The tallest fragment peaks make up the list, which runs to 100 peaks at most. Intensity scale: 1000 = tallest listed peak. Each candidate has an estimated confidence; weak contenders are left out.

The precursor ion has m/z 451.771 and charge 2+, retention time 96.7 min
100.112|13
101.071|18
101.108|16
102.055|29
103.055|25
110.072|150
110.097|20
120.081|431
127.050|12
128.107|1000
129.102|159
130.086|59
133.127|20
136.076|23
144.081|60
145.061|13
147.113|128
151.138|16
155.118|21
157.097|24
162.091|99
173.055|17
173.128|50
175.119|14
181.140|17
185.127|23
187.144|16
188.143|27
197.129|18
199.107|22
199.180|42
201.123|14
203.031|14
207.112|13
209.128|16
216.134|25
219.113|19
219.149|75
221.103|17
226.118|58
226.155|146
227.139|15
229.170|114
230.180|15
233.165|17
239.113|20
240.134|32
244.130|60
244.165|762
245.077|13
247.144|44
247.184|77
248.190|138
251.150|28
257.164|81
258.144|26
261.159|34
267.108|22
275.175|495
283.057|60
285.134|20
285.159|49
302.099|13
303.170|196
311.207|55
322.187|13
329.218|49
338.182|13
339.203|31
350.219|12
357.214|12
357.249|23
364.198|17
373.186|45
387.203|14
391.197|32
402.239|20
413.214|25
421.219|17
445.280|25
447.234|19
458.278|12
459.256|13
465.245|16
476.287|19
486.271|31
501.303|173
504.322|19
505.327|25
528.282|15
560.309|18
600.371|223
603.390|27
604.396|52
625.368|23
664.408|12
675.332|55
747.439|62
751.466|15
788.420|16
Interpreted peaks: 101.108: imm K; 120.081: imm F; 127.050: int GS-H2O; 128.107: a1; 129.102: y1-H2O; 130.086: y1-NH3; 145.061: int GS; 147.113: y1; 157.097: int VG; 173.128: int SI-CO; 201.123: int SI; 219.149: int FV-CO; 226.118: int VGS-H2O; 226.155: y2-H2O; 227.139: y2-NH3; 240.134: int GSI-H2O; 244.130: int VGS; 244.165: y2; 247.144: int FV; 258.144: int GSI; 275.175: a2; 285.159: b2-H2O; 303.170: b2; 357.214: int VGSI; 357.249: y3; 391.197: int FVGS; 402.239: b3; 459.256: b4; 501.303: y5; 528.282: b5-H2O; 600.371: y6; 747.439: y7
Likeliest peptide: (+42.01)-LFVGSIPK (99%)
Mods: acetylation on the N-terminus
Formula: C44H71N9O11
Backbone bonds with an ion: 7 of 7
Neutral mass: 901.527 Da
Residues the ladder does not order: none

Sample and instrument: The sample was prepared from Homo sapiens. Triple SILAC (Lys0/Arg0, Lys4/Arg6, Lys8/Arg10) labelling; phosphopeptides enriched by SCX fractionation with TiO2 or by phosphotyrosine immunoprecipitation; proteome fractionated into 10 fractions; TrkA interactome pull-down; LC-MS/MS on Q Exactive. Recorded for this sample: strain: SH-SY5Y; material: cells; genotype: tetracycline-inducible TrkA expression, induced; treatment: NGF, unstimulated control (SILAC mix); method: Q Exactive, triple SILAC labelling; extract: whole proteome, fractionated; silac time points: 0, 24, 48 h; fraction: F5. The proteins were cleaved with trypsin. For these spectra the fragmentation method was HCD.